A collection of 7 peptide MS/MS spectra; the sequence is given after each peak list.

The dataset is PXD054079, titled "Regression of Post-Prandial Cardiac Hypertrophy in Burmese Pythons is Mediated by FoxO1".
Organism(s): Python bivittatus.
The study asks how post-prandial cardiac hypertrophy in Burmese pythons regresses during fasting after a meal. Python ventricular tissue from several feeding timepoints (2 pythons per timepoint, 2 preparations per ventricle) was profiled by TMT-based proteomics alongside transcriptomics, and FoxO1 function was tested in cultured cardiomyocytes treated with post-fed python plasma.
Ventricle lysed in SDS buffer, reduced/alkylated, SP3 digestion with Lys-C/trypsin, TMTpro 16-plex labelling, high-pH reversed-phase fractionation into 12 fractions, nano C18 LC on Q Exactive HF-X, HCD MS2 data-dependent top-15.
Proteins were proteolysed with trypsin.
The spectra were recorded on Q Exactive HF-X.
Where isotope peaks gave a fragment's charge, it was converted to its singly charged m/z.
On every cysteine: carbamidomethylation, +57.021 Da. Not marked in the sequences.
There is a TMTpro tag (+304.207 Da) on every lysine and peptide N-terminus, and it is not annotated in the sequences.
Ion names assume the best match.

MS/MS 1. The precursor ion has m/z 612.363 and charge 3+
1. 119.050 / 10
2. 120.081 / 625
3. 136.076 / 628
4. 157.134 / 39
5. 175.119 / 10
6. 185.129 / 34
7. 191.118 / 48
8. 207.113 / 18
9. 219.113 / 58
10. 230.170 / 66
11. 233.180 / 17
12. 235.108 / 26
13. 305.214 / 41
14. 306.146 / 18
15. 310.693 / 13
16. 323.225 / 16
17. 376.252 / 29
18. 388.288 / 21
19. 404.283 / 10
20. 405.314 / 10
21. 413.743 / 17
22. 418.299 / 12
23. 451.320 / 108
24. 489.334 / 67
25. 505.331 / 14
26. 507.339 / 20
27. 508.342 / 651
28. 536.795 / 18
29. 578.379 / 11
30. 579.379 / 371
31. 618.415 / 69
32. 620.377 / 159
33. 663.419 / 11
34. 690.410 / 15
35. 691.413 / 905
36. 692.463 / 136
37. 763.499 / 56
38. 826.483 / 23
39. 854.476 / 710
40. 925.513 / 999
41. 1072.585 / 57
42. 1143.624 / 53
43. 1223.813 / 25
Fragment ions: 120.081 (imm. F); 136.076 (imm. Y); 157.134 (int(AL-CO)); 185.129 (int(AL)); 191.118 (int(AF-CO)); 207.113 (int(AY-CO)); 219.113 (int(AF)); 235.108 (int(AY)); 305.214 (tag ion); 306.146 (int(AYA)); 376.252 (b1); 451.320 (y1); 489.334 (b2); 508.342 (y2); 579.379 (y3); 620.377 (b3); 663.419 (a4); 691.413 (b4); 692.463 (y4); 763.499 (y5); 826.483 (a5); 854.476 (b5); 925.513 (b6); 1072.585 (b7); 1143.624 (b8)
Suggested sequence: ALMAYAFALAGK
ID confidence: 99%

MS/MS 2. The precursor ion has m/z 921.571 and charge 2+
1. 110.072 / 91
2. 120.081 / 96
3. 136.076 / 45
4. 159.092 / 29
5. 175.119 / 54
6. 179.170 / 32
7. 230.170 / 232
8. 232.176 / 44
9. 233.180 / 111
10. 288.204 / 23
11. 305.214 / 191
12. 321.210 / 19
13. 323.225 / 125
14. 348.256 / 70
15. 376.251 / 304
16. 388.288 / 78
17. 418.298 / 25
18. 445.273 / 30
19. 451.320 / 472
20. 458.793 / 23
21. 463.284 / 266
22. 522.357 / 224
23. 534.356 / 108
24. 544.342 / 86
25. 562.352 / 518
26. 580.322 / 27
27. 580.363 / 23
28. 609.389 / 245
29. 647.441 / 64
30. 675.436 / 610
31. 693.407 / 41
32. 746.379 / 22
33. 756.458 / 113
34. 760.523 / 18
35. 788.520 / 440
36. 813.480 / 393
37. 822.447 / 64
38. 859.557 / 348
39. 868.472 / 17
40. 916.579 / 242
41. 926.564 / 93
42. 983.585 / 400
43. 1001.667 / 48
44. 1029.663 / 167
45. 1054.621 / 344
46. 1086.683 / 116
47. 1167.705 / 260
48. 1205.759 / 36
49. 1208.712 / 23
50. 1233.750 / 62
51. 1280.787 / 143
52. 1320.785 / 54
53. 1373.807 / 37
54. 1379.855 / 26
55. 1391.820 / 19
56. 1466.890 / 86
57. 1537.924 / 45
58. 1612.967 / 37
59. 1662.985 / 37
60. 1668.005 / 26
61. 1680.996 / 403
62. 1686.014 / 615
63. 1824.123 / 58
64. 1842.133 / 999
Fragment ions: 120.081 (imm. F); 305.214 (tag ion); 348.256 (a1); 376.251 (b1); 445.273 (b2-H2O); 451.320 (y1); 463.284 (b2); 522.357 (y2); 534.356 (a3); 544.342 (b3-H2O); 562.352 (b3); 609.389 (y3); 647.441 (a4); 675.436 (b4); 756.458 (y4); 760.523 (a5); 788.520 (b5); 813.480 (y5); 859.557 (b6); 916.579 (b7); 926.564 (y6); 983.585 (y7); 1001.667 (a8); 1029.663 (b8); 1054.621 (y8); 1086.683 (b9); 1167.705 (y9); 1205.759 (a10); 1233.750 (b10); 1280.787 (y10); 1320.785 (b11); 1373.807 (b12-H2O); 1379.855 (y11); 1391.820 (b12); 1466.890 (y12); 1842.133 (precursor)
Suggested sequence: ASVILAGLGFSAK
ID confidence: 99%

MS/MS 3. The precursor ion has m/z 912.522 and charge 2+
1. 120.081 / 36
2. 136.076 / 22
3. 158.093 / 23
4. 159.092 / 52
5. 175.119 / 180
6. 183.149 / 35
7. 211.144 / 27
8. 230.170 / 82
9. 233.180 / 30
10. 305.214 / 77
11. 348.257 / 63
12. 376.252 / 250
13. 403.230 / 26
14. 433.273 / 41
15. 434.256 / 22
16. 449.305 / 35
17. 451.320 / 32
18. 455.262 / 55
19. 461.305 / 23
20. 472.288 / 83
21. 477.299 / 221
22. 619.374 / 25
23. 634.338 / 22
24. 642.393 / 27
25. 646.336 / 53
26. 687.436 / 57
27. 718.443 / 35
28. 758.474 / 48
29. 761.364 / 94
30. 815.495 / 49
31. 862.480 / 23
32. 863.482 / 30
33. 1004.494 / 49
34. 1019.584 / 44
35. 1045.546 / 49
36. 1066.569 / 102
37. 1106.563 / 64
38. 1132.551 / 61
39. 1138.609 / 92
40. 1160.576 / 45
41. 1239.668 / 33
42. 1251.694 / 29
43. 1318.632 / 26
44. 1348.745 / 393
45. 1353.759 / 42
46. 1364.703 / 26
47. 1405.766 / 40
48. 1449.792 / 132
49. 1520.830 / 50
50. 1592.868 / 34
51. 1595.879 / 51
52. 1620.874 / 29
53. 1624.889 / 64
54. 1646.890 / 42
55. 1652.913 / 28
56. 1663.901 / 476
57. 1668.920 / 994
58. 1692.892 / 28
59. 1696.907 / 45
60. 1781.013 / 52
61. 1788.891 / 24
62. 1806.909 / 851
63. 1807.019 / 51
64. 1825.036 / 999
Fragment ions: 120.081 (imm. F); 136.076 (imm. Y); 158.093 (y1-NH3); 175.119 (y1); 305.214 (tag ion); 348.257 (a1); 376.252 (b1); 403.230 (y7++); 449.305 (a2); 455.262 (y4-NH3); 472.288 (y4); 477.299 (b2); 642.393 (y6); 687.436 (b4); 758.474 (b5); 815.495 (b6); 862.480 (y8); 1019.584 (b8); 1066.569 (y10); 1239.668 (b10)
Suggested sequence: ATPLAGFGYGLPISR
ID confidence: 99%

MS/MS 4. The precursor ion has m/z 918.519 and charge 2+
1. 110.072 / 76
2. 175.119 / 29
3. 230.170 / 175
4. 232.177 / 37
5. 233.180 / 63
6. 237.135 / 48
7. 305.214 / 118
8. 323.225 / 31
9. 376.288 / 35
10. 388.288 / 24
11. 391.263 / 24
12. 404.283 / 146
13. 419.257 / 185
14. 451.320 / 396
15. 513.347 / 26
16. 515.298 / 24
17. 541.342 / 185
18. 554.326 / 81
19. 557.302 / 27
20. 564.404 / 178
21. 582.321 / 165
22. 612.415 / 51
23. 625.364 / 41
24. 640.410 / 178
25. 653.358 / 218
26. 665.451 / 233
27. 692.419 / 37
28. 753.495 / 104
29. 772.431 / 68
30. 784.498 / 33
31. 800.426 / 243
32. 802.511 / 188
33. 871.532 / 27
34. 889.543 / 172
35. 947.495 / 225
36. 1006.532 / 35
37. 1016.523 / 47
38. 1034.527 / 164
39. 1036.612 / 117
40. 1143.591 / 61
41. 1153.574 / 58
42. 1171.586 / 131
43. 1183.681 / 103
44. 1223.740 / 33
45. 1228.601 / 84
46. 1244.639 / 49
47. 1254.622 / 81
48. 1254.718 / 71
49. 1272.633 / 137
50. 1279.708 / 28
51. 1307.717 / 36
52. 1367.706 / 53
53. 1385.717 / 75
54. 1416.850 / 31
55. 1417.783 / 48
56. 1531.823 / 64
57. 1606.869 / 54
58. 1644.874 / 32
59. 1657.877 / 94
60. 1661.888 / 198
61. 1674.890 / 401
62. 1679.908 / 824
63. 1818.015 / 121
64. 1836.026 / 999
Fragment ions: 110.072 (imm. H); 305.214 (tag ion); 391.263 (a1); 419.257 (b1); 451.320 (y1); 554.326 (a2); 564.404 (y2); 582.321 (b2); 625.364 (a3); 653.358 (b3); 665.451 (y3); 772.431 (a4); 784.498 (y4-H2O); 800.426 (b4); 802.511 (y4); 871.532 (y5-H2O); 889.543 (y5); 947.495 (b5); 1006.532 (a6); 1016.523 (b6-H2O); 1034.527 (b6); 1036.612 (y6); 1143.591 (a7); 1153.574 (b7-H2O); 1171.586 (b7); 1183.681 (y7); 1244.639 (a8); 1254.622 (b8-H2O); 1254.718 (y8); 1272.633 (b8); 1367.706 (b9-H2O); 1385.717 (b9); 1417.783 (y9); 1836.026 (precursor)
Suggested sequence: NYAFFSHTIK
ID confidence: 99%

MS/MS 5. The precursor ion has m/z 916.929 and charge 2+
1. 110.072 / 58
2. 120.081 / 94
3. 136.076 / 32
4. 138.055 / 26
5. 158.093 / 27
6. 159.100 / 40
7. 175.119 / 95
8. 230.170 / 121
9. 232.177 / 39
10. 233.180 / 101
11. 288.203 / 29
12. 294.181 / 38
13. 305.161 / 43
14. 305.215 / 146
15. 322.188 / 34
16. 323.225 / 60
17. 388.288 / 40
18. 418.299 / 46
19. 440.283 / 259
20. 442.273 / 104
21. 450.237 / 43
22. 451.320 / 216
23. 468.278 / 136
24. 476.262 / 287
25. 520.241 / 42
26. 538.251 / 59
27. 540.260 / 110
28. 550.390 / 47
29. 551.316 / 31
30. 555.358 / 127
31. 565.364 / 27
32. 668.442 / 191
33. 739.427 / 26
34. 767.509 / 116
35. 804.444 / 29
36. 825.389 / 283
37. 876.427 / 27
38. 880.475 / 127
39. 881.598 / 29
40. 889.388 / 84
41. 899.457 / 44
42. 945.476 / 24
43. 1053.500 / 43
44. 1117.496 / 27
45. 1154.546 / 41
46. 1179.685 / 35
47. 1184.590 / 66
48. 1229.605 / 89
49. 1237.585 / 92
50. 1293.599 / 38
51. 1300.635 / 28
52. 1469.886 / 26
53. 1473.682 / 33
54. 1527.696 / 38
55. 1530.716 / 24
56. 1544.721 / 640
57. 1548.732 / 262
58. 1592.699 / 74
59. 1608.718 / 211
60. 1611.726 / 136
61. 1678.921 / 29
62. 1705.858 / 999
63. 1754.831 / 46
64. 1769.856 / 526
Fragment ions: 120.081 (imm. F); 136.076 (imm. Y); 158.093 (y1-NH3); 175.119 (y1); 305.161 (y2-NH3); 305.215 (tag ion); 322.188 (y2); 440.283 (a1); 468.278 (b1); 476.262 (y4-CH4SO); 540.260 (y4); 551.316 (b2-CH4SO); 825.389 (y7-CH4SO); 880.475 (b5-CH4SO); 889.388 (y7); 1053.500 (y9-CH4SO); 1117.496 (y9); 1154.546 (y10-CH4SO); 1229.605 (b8-CH4SO); 1293.599 (b8); 1300.635 (b9-CH4SO)
Suggested sequence: YM(+15.99)TLDSFDAM(+15.99)FR
ID confidence: 90%

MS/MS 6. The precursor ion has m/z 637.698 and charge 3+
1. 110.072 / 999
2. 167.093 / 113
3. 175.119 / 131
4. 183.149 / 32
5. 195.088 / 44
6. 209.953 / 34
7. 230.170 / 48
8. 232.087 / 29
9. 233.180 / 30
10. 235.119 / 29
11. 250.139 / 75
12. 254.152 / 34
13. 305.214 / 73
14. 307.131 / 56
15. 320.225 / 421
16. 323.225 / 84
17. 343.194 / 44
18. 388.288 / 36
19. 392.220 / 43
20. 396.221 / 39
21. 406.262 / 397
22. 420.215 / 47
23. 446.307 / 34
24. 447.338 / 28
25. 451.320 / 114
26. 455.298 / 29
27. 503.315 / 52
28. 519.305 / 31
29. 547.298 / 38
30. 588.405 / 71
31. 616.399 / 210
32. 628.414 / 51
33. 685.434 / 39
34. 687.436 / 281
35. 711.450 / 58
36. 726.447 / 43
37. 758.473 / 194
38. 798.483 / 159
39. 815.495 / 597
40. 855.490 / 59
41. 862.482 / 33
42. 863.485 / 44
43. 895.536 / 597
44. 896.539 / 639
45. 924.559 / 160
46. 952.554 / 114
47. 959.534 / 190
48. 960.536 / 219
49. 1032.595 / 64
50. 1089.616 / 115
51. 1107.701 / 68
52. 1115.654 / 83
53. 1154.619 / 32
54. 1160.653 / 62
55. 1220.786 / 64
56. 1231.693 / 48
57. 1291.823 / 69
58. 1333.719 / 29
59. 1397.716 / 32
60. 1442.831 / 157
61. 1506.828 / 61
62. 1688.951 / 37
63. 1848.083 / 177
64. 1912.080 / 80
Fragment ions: 110.072 (imm. H); 167.093 (int(GH-CO)); 175.119 (y1); 195.088 (int(GH)); 235.119 (int(HP)); 305.214 (tag ion); 406.262 (b1); 503.315 (b2); 547.298 (int(PIAAGH)); 588.405 (a3); 616.399 (b3); 628.414 (y5); 687.436 (b4); 711.450 (y6-CH4SO); 758.473 (b5); 798.483 (y7-CH4SO); 815.495 (b6); 862.482 (y7); 895.536 (y8-CH4SO); 896.539 (y8-CH4SO isotope); 924.559 (a7); 952.554 (b7); 959.534 (y8); 960.536 (y8 isotope); 1032.595 (y9-CH4SO); 1089.616 (y10-CH4SO); 1160.653 (y11-CH4SO); 1231.693 (y12-CH4SO); 1333.719 (b11-CH4SO); 1397.716 (b11)
Suggested sequence: TPIAAGHPSM(+15.99)NLLLR
ID confidence: 99%

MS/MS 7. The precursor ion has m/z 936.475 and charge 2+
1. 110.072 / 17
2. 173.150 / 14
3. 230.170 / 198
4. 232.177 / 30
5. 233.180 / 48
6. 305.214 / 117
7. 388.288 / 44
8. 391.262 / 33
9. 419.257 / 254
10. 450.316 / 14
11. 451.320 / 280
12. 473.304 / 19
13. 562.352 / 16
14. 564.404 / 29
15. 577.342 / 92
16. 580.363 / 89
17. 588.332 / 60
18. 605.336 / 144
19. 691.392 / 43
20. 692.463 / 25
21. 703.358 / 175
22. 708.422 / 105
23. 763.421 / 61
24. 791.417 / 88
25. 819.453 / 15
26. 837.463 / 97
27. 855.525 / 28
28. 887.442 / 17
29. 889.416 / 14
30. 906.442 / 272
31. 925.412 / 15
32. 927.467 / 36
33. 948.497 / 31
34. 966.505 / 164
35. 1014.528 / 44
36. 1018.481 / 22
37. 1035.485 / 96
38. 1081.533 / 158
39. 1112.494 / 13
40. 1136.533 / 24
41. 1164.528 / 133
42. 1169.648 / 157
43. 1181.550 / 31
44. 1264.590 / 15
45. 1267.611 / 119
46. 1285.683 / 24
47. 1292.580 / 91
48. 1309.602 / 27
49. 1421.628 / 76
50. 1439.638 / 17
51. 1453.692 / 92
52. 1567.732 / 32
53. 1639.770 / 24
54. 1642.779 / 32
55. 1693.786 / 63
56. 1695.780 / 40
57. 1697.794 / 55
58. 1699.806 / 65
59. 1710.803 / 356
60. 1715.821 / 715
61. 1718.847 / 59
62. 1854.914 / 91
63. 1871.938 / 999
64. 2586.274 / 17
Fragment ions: 305.214 (tag ion); 391.262 (a1); 419.257 (b1); 451.320 (y1); 562.352 (y2-H2O); 577.342 (a2); 580.363 (y2); 605.336 (b2); 691.392 (y3-NH3); 708.422 (y3); 763.421 (a3); 791.417 (b3); 819.453 (y4-H2O); 837.463 (y4); 889.416 (b4-NH3); 906.442 (b4); 927.467 (precursor-H2O++); 948.497 (y5-H2O); 966.505 (y5); 1035.485 (b5); 1081.533 (y6); 1136.533 (a6); 1164.528 (b6); 1264.590 (a7); 1267.611 (y7); 1292.580 (b7); 1421.628 (b8); 1453.692 (y8); 1871.938 (precursor)
Suggested sequence: NWWDEEQEK
ID confidence: 99%